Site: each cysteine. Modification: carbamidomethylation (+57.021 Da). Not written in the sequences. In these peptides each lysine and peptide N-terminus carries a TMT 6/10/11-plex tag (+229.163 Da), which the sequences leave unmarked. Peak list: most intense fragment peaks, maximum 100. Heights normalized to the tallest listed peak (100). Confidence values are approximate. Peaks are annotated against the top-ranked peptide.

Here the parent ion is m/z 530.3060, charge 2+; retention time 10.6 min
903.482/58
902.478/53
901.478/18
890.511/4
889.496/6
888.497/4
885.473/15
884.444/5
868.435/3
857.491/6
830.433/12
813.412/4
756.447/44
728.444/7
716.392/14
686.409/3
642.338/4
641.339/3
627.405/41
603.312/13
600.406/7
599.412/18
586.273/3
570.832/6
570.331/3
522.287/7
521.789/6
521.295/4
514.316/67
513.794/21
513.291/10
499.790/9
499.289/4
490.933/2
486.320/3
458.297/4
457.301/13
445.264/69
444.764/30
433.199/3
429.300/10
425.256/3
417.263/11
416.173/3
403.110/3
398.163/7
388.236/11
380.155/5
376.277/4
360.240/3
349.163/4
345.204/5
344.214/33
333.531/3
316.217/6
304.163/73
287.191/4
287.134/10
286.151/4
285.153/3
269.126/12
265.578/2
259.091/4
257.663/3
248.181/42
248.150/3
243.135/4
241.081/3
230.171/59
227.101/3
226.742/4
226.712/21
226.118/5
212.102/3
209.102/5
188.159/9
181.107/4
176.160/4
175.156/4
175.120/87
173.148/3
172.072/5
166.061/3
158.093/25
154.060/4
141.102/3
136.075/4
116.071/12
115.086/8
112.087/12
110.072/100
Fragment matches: 175.120 y1, 304.163 y2, 433.199 y3, 603.312 y5, 716.392 y6, 344.214 b1, 457.301 b2, 514.316 b3, 627.405 b4, 756.447 b5, 158.093 y1-NH3, 286.151 y2-H2O, 287.134 y2-NH3, 416.173 y3-NH3, 316.217 a1, 429.300 a2, 486.320 a3, 599.412 a4, 728.444 a5, 521.295 precursor-H2O^2, 521.789 precursor-NH3^2, 112.087 imm R-NH3, 230.171 intact tag, 458.297 b2+i, 522.287 precursor-NH3^2+i, 600.406 a4+i
Peptide call: NIGIEER 0.95
PTMs: only the fixed ones
Precursor error: +4.8 ppm
Backbone bonds with an ion: 6 of 6
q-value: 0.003

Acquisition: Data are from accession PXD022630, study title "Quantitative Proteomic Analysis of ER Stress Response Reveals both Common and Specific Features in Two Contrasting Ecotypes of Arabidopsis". The sample originates from Arabidopsis thaliana. Sample conditions: material: whole seedlings. Digested with trypsin. The mass spectrometer used was Q Exactive, with HCD as the fragmentation method.